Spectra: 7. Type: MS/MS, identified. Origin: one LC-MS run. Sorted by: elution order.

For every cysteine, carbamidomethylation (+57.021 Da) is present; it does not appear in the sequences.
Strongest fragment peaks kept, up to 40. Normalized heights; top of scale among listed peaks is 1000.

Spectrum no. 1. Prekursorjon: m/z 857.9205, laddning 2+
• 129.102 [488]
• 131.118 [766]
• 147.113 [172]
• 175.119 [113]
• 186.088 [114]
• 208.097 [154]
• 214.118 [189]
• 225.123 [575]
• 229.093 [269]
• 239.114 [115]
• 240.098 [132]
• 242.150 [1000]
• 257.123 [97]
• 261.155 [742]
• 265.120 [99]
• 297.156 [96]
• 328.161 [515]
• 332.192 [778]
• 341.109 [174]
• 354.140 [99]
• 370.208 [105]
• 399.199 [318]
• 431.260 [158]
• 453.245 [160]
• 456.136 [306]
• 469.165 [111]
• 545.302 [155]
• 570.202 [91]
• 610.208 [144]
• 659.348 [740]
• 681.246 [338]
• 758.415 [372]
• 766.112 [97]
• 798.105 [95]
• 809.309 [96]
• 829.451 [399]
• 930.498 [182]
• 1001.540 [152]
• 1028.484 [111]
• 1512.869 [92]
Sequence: LQQNDDATAVNNVANK (0.99)
Precursor error: -1.0 ppm | Bonds covered: 12 of 15 | Neutral mass: 1713.826 Da
Assigned peaks: 242.150 [b2]; 332.192 [y3]; 261.155 [y2]; 659.348 [y6]; 225.123 [b2-NH3]; 328.161 [internal-VNN]; 129.102 [y1-H2O]; 829.451 [y8]; 758.415 [y7]; 399.199 [internal-AVNN]; 229.093 [internal-NN]; 214.118 [internal-VN]; 930.498 [y9]; 147.113 [y1]; 431.260 [y4]; 545.302 [y5]; 1001.540 [y10]; 186.088 [internal-AN]; 370.208 [b3]; 257.123 [internal-QQ]

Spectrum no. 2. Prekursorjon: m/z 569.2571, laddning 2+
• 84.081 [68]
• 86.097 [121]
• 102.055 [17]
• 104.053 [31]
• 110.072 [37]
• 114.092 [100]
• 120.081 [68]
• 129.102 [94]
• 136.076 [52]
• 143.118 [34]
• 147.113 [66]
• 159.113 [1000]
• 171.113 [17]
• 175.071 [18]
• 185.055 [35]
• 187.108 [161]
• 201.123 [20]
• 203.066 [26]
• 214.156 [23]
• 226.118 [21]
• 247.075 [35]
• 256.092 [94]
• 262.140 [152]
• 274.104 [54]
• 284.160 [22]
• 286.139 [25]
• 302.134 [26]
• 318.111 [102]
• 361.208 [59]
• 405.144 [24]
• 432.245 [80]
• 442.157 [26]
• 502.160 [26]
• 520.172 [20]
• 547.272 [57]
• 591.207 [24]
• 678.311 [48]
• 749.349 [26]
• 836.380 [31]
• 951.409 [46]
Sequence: SVDSAMDAVDK (0.99)
Precursor error: -2.0 ppm | Bonds covered: 9 of 10 | Neutral mass: 1136.500 Da
Assigned peaks: 159.113 [a2]; 187.108 [b2]; 262.140 [y2]; 318.111 [internal-AMD]; 129.102 [y1-H2O]; 256.092 [internal-DSA-H2O]; 432.245 [y4]; 84.081 [K-NH3 immonium]; 147.113 [y1]; 361.208 [y3]; 547.272 [y5]; 274.104 [internal-DSA]; 678.311 [y6]; 951.409 [y9]; 247.075 [internal-MD]; 185.055 [internal-DS-H2O]; 143.118 [internal-AV-CO]; 104.053 [M immonium]; 836.380 [y8]; 749.349 [y7]; 203.066 [internal-DS]; 302.134 [b3]; 286.139 [internal-DAV]; 405.144 [internal-DSAM]; 175.071 [internal-DS-CO]; 171.113 [internal-AV]

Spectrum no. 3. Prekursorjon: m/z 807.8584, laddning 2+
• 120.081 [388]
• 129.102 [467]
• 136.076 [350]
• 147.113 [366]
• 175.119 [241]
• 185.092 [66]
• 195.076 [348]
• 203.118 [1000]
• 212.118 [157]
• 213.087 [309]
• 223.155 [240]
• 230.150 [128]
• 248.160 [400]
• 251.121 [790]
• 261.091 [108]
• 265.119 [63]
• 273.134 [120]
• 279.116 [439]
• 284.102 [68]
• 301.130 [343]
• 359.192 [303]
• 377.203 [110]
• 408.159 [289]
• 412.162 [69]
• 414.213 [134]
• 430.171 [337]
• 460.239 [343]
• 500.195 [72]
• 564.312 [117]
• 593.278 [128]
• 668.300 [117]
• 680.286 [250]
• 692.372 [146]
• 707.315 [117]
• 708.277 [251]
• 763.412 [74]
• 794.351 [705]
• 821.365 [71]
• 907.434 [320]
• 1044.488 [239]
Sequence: FMEYHISNTDETK (0.99)
Precursor error: -0.6 ppm | Bonds covered: 10 of 12 | Neutral mass: 1613.702 Da
Assigned peaks: 251.121 [a2]; 794.351 [y7]; 129.102 [y1-H2O]; 279.116 [b2]; 248.160 [y2]; 120.081 [F immonium]; 147.113 [y1]; 136.076 [Y immonium]; 301.130 [internal-YH]; 430.171 [internal-EYH]; 907.434 [y8]; 359.192 [y3-H2O]; 408.159 [b3]; 708.277 [b5]; 680.286 [a5]; 1044.488 [y9]; 414.213 [internal-YHI]; 593.278 [y5]; 230.150 [y2-H2O]; 273.134 [internal-YH-CO]; 707.315 [y6]; 377.203 [y3]; 261.091 [internal-ME]; 821.365 [b6]; 412.162 [internal-EYH-H2O]

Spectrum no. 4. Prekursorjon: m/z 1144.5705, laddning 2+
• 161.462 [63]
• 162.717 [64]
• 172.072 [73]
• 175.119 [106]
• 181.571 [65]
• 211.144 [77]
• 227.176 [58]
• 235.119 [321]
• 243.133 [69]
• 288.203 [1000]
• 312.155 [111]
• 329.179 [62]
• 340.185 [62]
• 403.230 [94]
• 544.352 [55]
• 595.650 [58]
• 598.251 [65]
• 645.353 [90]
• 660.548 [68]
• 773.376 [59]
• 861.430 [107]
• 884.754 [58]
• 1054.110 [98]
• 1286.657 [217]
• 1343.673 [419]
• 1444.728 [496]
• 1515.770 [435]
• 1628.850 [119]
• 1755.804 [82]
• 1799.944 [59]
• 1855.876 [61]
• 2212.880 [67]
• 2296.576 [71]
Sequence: SSISNGNLATGPNLTSEIEDLR (0.99)
Precursor error: -1.2 ppm | Bonds covered: 10 of 21 | Neutral mass: 2287.126 Da
Assigned peaks: 288.203 [y2]; 1444.728 [y13]; 1515.770 [y14]; 1343.673 [y12]; 1286.657 [y11]; 1628.850 [y15]; 861.430 [y7]; 175.119 [y1]; 403.230 [y3]; 645.353 [y5]; 172.072 [internal-NG]; 243.133 [internal-EI]; 329.179 [internal-NLT]; 773.376 [b8]

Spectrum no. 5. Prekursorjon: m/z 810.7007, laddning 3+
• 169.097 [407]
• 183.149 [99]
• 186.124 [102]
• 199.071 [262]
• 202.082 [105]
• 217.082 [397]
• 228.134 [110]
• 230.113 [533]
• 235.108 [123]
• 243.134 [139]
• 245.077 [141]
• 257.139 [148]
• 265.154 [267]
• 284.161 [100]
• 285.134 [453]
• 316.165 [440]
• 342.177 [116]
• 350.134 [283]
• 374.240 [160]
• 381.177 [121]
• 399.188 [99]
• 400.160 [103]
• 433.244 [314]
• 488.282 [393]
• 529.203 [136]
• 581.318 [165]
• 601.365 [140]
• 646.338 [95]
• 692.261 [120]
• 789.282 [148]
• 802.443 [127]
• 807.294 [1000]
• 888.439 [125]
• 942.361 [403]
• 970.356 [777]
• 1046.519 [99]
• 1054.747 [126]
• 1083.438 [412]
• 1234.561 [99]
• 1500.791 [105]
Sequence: HFDEYDYIIGMDESNINNLK (0.99)
Precursor error: -1.8 ppm | Bonds covered: 13 of 19 | Neutral mass: 2429.080 Da
Assigned peaks: 807.294 [b6]; 970.356 [b7]; 285.134 [b2]; 1083.438 [b8]; 942.361 [a7]; 217.082 [internal-ES]; 488.282 [y4]; 199.071 [internal-ES-H2O]; 374.240 [y3]; 789.282 [b6-H2O]; 257.139 [a2]; 245.077 [internal-DE]; 601.365 [y5]; 529.203 [b4]; 802.443 [y7]; 692.261 [b5]; 342.177 [internal-NIN]; 228.134 [internal-NI]; 202.082 [internal-SN]; 400.160 [b3]; 1234.561 [y11]; 1046.519 [y9]

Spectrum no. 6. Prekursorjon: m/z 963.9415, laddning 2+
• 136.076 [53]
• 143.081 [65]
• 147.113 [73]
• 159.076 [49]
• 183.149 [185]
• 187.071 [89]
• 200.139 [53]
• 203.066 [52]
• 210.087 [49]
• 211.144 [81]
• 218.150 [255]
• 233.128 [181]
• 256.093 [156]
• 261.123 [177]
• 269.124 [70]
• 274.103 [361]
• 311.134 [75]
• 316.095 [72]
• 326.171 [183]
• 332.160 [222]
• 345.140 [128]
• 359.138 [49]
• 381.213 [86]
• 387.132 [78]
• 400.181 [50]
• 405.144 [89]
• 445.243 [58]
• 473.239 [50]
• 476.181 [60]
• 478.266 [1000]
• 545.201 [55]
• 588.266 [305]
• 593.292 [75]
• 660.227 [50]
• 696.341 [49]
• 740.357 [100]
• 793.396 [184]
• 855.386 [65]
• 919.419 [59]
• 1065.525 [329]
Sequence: ADSMASDAIPIDFDPYAK (0.99)
Precursor error: -1.7 ppm | Bonds covered: 12 of 17 | Neutral mass: 1925.868 Da
Assigned peaks: 478.266 [y4]; 274.103 [b3]; 1065.525 [y9]; 588.266 [internal-PIDFD]; 218.150 [y2]; 332.160 [internal-PYA]; 183.149 [internal-IP-CO]; 326.171 [internal-PID]; 233.128 [internal-PY-CO]; 261.123 [internal-PY]; 256.093 [b3-H2O]; 345.140 [internal-ASDA]; 740.357 [y6]; 187.071 [b2]; 405.144 [b4]; 381.213 [y3]; 211.144 [internal-IP]; 387.132 [b4-H2O]; 593.292 [y5]; 147.113 [y1]; 855.386 [y7]; 476.181 [b5]; 919.419 [y17-H2O 2+]; 545.201 [b6-H2O]; 136.076 [Y immonium]; 200.139 [y2-H2O]; 203.066 [internal-DS]; 473.239 [internal-PIDF]; 660.227 [b7-H2O]; 159.076 [a2]

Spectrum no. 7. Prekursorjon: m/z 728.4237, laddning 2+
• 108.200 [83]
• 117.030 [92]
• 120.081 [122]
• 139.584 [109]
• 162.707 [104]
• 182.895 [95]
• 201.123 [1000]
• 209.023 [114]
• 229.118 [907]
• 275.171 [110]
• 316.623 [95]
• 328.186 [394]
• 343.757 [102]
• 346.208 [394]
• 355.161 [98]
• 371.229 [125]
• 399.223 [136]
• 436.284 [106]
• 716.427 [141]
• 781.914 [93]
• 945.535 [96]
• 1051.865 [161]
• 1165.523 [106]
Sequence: DLVALDLGSLIAGAK (0.90)
Precursor error: -1.1 ppm | Bonds covered: 6 of 14 | Neutral mass: 1454.833 Da
Assigned peaks: 201.123 [a2]; 229.118 [b2]; 346.208 [y4]; 328.186 [b3]; 716.427 [y8]; 399.223 [b4]; 371.229 [a4]; 275.171 [y3]

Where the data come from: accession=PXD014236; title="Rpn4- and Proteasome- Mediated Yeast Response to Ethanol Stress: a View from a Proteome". Taxonomy: Saccharomyces cerevisiae. Cells lysed by sonication in ProteaseMAX, reduced, alkylated, trypsin digested, desalted on Oasis HLB. Nano LC C18 (120 min gradient) on Q Exactive HF, DDA top 15. Conditions of this sample: medium: YPD. Proteins were proteolysed with trypsin. Tandem mass spectra were obtained on Q Exactive HF.